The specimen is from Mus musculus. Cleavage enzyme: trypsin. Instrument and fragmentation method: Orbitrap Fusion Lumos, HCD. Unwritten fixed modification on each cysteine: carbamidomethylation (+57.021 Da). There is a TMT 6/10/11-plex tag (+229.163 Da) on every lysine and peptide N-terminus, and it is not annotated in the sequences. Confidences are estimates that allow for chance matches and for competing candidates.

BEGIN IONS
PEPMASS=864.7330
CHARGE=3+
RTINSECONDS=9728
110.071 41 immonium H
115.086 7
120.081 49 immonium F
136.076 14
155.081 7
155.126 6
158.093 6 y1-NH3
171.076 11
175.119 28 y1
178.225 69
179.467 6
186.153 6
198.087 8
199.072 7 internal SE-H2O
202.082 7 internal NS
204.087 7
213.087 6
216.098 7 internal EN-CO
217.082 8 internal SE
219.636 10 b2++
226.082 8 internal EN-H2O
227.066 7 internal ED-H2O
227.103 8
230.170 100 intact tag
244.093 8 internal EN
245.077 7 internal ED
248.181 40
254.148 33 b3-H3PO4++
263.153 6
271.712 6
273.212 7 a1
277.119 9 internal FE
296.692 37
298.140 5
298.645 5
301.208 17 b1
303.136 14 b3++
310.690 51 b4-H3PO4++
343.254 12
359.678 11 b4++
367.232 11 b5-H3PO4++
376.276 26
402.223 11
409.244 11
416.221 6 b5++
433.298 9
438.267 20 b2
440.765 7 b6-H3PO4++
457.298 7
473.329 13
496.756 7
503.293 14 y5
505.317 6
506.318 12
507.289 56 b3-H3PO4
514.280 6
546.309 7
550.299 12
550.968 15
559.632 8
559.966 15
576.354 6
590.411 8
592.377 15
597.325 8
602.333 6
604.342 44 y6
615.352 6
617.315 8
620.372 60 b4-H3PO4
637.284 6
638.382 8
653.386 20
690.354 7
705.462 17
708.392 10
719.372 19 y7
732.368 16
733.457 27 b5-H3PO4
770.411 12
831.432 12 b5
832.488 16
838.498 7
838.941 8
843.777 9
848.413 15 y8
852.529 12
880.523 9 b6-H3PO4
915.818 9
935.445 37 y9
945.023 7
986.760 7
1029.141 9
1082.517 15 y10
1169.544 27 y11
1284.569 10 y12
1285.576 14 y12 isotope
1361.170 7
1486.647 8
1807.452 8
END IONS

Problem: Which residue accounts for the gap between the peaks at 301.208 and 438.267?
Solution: A residue mass of 137.059, that of histidine (H), matches the observed gap of 137.059.

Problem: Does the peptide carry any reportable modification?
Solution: Yes, it is modified: phosphorylation on S3.

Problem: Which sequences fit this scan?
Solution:
  AHS(ph)LLFENSDSFSEDTGTLGR: 99%